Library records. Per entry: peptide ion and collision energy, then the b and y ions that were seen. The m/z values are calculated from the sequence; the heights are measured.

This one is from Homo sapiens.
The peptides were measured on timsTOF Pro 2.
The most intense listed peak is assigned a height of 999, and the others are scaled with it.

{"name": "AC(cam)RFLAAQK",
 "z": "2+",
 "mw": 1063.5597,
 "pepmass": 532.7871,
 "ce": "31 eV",
 "peak_list": {"346.208": [704, "y3"], "388.176": [999, "b3"], "535.245": [418, "b4"], "648.329": [491, "b5"], "719.366": [835, "b6"], "790.403": [794, "b7"], "833.499": [377, "y7"], "918.461": [573, "b8"]}}

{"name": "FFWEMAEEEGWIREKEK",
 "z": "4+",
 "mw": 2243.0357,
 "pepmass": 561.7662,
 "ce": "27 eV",
 "peak_list": {"267.150": [255, "y4^2+"], "276.155": [352, "y2"], "295.144": [248, "b2"], "401.743": [342, "y6^2+"], "481.223": [229, "b3"], "523.293": [817, "y8^2+"], "533.293": [203, "y4"], "587.814": [810, "y9^2+"], "610.266": [999, "b4"], "652.336": [527, "y10^2+"], "716.857": [779, "y11^2+"], "741.307": [213, "b5"], "752.376": [253, "y12^2+"], "802.478": [163, "y6"], "812.344": [390, "b6"], "817.896": [319, "y13^2+"], "882.417": [220, "y14^2+"], "941.386": [203, "b7"]}}

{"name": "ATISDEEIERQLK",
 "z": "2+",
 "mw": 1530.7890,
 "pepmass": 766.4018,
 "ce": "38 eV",
 "peak_list": {"373.208": [421, "b4"], "388.255": [519, "y3"], "488.235": [197, "b5"], "544.357": [539, "y4"], "617.278": [835, "b6"], "673.399": [710, "y5"], "746.320": [447, "b7"], "786.483": [394, "y6"], "915.526": [99, "y7"], "1044.568": [579, "y8"], "1144.548": [408, "b10"], "1159.595": [322, "y9"], "1246.627": [999, "y10"], "1272.607": [348, "b11"], "1359.711": [880, "y11"], "1385.691": [414, "b12"]}}

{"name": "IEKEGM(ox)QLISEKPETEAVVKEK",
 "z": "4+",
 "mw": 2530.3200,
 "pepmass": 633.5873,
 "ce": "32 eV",
 "peak_list": {"371.229": [668, "b3"], "404.250": [70, "y3"], "416.697": [703, "b7^2+"], "529.781": [281, "b9^2+"], "557.293": [408, "b5"], "693.877": [471, "y12^2+"], "704.328": [387, "b6"], "737.393": [584, "y13^2+"], "750.392": [767, "b13^2+"], "793.935": [795, "y14^2+"], "832.387": [338, "b7"], "903.515": [464, "y8"], "965.477": [999, "b17^2+"], "1016.535": [506, "y18^2+"], "1129.610": [338, "y10"], "1145.587": [415, "b10"]}}

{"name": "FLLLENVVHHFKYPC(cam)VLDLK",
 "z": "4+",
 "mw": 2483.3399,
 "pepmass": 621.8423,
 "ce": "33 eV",
 "peak_list": {"261.160": [482, "b2"], "374.207": [818, "y6^2+"], "375.224": [391, "y3"], "422.733": [978, "y7^2+"], "488.308": [419, "y4"], "568.313": [705, "y9^2+"], "710.376": [999, "y11^2+"], "747.407": [384, "y6"], "844.460": [363, "y7"], "869.477": [713, "b14^2+"], "877.974": [468, "y14^2+"], "934.996": [985, "y15^2+"], "999.517": [671, "y16^2+"], "1007.523": [776, "y8"], "1056.059": [636, "y17^2+"], "1282.686": [517, "y10"]}}

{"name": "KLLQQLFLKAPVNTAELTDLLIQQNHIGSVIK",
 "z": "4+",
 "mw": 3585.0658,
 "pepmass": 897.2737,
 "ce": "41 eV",
 "peak_list": {"483.329": [246, "b4"], "503.319": [309, "y5"], "592.382": [371, "b10^2+"], "611.388": [195, "b5"], "724.472": [139, "b6"], "747.464": [243, "b13^2+"], "753.462": [141, "y7"], "789.454": [396, "y14^2+"], "797.988": [306, "b14^2+"], "839.978": [334, "y15^2+"], "867.505": [286, "y8"], "871.540": [110, "b7"], "896.520": [311, "y16^2+"], "898.027": [999, "b16^2+"], "954.569": [425, "b17^2+"], "984.624": [192, "b8"], "995.563": [385, "y9"], "996.560": [153, "y18^2+"], "1047.084": [252, "y19^2+"], "1062.607": [328, "b19^2+"], "1104.105": [272, "y20^2+"], "1112.719": [175, "b9"], "1119.149": [260, "b20^2+"], "1123.622": [113, "y10"], "1175.691": [229, "b21^2+"], "1183.756": [127, "b10"], "1202.166": [224, "y22^2+"], "1236.706": [133, "y11"]}}

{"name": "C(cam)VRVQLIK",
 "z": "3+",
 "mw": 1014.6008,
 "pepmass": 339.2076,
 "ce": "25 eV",
 "peak_list": {"373.281": [390, "y3"], "378.758": [982, "y6^2+"], "416.207": [677, "b3"], "428.292": [999, "y7^2+"], "501.340": [923, "y4"], "515.276": [991, "b4"], "643.334": [745, "b5"], "756.419": [322, "b6"]}}

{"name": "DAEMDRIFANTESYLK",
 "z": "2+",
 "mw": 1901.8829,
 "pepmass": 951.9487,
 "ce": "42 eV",
 "peak_list": {"316.114": [999, "b3"], "510.292": [858, "y4"], "718.282": [358, "b6"], "978.435": [383, "b8"], "1049.472": [541, "b9"], "1163.515": [533, "b10"]}}

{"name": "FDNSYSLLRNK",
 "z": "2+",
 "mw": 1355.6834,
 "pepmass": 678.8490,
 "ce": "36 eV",
 "peak_list": {"263.103": [564, "b2"], "377.146": [942, "b3"], "417.257": [502, "y3"], "464.178": [903, "b4"], "530.341": [226, "y4"], "643.425": [999, "y5"], "730.457": [830, "y6"], "893.520": [497, "y7"], "980.552": [863, "y8"], "1094.595": [406, "y9"], "1096.542": [542, "b9"], "1209.622": [502, "y10"], "1210.585": [62, "b10"]}}

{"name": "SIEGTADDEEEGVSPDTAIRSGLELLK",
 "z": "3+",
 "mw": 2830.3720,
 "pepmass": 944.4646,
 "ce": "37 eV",
 "peak_list": {"330.166": [466, "b3"], "488.235": [567, "b5"], "559.272": [331, "b6"], "600.869": [174, "y11^2+"], "674.299": [539, "b7"], "706.909": [573, "y13^2+"], "750.425": [354, "y14^2+"], "799.959": [999, "y15^2+"], "828.470": [455, "y16^2+"], "892.991": [483, "y17^2+"], "918.369": [511, "b9"], "957.513": [674, "y18^2+"], "1047.411": [292, "b10"], "1079.547": [337, "y20^2+"], "1137.061": [618, "y21^2+"], "1172.579": [438, "y22^2+"], "1176.454": [303, "b11"], "1233.475": [494, "b12"], "1251.614": [640, "y24^2+"], "1286.599": [376, "b25^2+"], "1316.135": [140, "y25^2+"], "1332.544": [466, "b13"], "1419.576": [443, "b14"]}}

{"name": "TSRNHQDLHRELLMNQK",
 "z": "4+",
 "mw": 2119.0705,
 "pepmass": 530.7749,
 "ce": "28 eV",
 "peak_list": {"420.191": [578, "b7^2+"], "459.231": [608, "b4"], "520.255": [217, "y4"], "584.816": [242, "y9^2+"], "596.290": [323, "b5"], "687.835": [412, "b11^2+"], "698.872": [999, "y11^2+"], "839.375": [476, "b7"]}}

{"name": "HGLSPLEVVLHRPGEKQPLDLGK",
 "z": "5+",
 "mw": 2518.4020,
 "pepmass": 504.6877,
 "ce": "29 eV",
 "peak_list": {"308.172": [715, "b3"], "317.218": [700, "y3"], "395.204": [780, "b4"], "417.229": [999, "b8^2+"], "432.245": [912, "y4"], "514.293": [649, "y9^2+"], "591.835": [882, "b11^2+"], "605.341": [642, "b6"], "642.382": [824, "y6"], "669.380": [999, "y12^2+"], "669.886": [904, "b12^2+"], "718.412": [663, "b13^2+"], "734.383": [306, "b7"], "737.910": [787, "y13^2+"], "794.452": [984, "y14^2+"], "893.520": [912, "y16^2+"], "1181.652": [598, "y11"]}}

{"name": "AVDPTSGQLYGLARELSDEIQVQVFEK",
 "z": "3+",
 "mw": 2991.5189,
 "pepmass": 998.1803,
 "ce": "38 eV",
 "peak_list": {"286.140": [310, "b3"], "423.224": [288, "y3"], "484.240": [372, "b5"], "495.785": [380, "y8^2+"], "571.272": [387, "b6"], "628.294": [214, "b7"], "650.351": [568, "y5"], "749.419": [306, "y6"], "779.897": [33, "b15^2+"], "836.439": [387, "b16^2+"], "869.436": [181, "b9"], "877.478": [133, "y7"], "879.955": [999, "b17^2+"], "895.968": [413, "y15^2+"], "937.468": [280, "b18^2+"], "952.510": [380, "y16^2+"], "981.021": [251, "y17^2+"], "990.562": [203, "y8"], "1001.989": [516, "b19^2+"], "1058.531": [332, "b20^2+"], "1062.552": [321, "y18^2+"], "1119.604": [402, "y9"], "1122.561": [310, "b21^2+"], "1172.095": [328, "b22^2+"], "1183.124": [173, "y20^2+"], "1211.634": [254, "y21^2+"], "1234.631": [162, "y10"], "1255.150": [361, "y22^2+"], "1285.658": [159, "b24^2+"], "1305.674": [343, "y23^2+"], "1354.201": [299, "y24^2+"], "1411.714": [461, "y25^2+"], "1423.714": [262, "b26^2+"], "1563.790": [85, "y13"]}}